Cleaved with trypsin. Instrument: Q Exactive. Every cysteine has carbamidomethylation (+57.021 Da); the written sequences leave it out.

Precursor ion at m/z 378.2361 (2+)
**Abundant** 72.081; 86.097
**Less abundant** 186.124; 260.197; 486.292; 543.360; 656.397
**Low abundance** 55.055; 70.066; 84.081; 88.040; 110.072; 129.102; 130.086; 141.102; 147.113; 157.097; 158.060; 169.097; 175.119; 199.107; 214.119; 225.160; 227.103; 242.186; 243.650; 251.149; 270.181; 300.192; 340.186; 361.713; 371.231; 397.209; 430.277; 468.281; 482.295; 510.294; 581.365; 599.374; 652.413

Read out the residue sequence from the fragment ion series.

The precursor at m/z 378.2361 with charge 2+ has a neutral mass of 754.458 Da.

Reading from the C-terminal end, the y series starts at water plus a proton (19.018):
y1 147.113: +128.095 = K
y2 260.197: +113.084 = L/I
y4 486.292: +226.095 = a gap that fits E + P (order open)
y5 599.374: +113.082 = L/I
y6 656.397: +57.023 = G
Going from the last y ion to the whole peptide (MH+): 99.07 = V

The b ions, taken from the N-terminus, build up from a proton (1.007):
b(n) 157.097: +156.090 = a gap that fits R, or G + V (order open)
b(n) 270.181: +113.084 = L/I

Sequence with mass gaps: VGL[226.095 Da]LK. Leu and Ile weigh the same, so both are written L.

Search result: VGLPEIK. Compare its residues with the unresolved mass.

226.095 = PE (calculated 226.095)
The whole peptide comes to 754.459 Da, against 754.458 measured.

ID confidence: 98%
Marked peaks: y1+ +K (147.113); y2+ +I (260.197); y4+ +PE (486.292); y4++ (243.650); y5+ +L (599.374); y5++ (300.192); y6+ +G (656.397); b2+ +VG (157.097); b3+ +L (270.181); y1-NH3+ (130.086); y3-H2O+ (371.231); y4-H2O+ (468.281); y5-H2O+ (581.365); a2+ (129.102); a3+ (242.186); int(PE-CO) (199.107); int(PE) (227.103); int(LPE) (340.186); int(GLPE) (397.209); imm(P) (70.066); imm(V) (72.081); imm(K-NH3) (84.081); imm(L/I) (86.097)